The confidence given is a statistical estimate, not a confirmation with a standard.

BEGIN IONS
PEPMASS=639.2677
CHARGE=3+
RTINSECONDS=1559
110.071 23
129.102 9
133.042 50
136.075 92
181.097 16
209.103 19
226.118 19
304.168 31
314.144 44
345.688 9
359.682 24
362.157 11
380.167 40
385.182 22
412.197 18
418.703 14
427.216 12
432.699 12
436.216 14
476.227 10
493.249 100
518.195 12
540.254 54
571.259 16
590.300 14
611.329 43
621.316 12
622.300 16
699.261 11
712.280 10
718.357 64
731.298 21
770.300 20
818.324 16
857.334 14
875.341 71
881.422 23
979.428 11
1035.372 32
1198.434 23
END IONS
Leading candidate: NQHIPQYC(+57.02)GSC(+57.02)WAHAS
Certainty: 0.99
Alternatives: -
Elemental formula: C81H114N26O25S2
Monoisotopic mass: 1914.7890 Da
Precursor error: -4.0 ppm
Taxon: Homo sapiens
Residues the ladder does not order: N1-H3, H14-S16
Assignments:
| m/z | ion |
|---|---|
| 493.25 | b4 |
| 136.08 | immonium Y |
| 875.34 | y8 |
| 718.36 | b6 |
| 133.04 | immonium C(cam) |
| 314.14 | y3 |
| 380.17 | b3 |
| 1035.37 | y9 |
| 359.68 | b6++ |
| 110.07 | immonium H |
| 881.42 | b7 |
| 1198.43 | y10 |
| 385.18 | y4 |
| 731.30 | y6 |
| 226.12 | internal PQ |
| 209.10 | internal AH |
| 818.32 | y7 |
| 571.26 | y5 |
| 590.30 | b5 |
| 857.33 | y8-H2O |
| 518.20 | y9++ |
| 432.70 | b7-NH3++ |
| 362.16 | b3-H2O |
| 712.28 | y12++ |
| 476.23 | b4-NH3 |

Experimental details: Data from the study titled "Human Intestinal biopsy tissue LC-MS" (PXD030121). The sample was obtained from Homo sapiens. Sample details: material: colon biopsy tissue; clinical group: severe ulcerative colitis; treatment: none (no infliximab history). Digestion of the proteins employed trypsin. The fragmentation method was HCD, and the measurements were made on Orbitrap Exploris 480.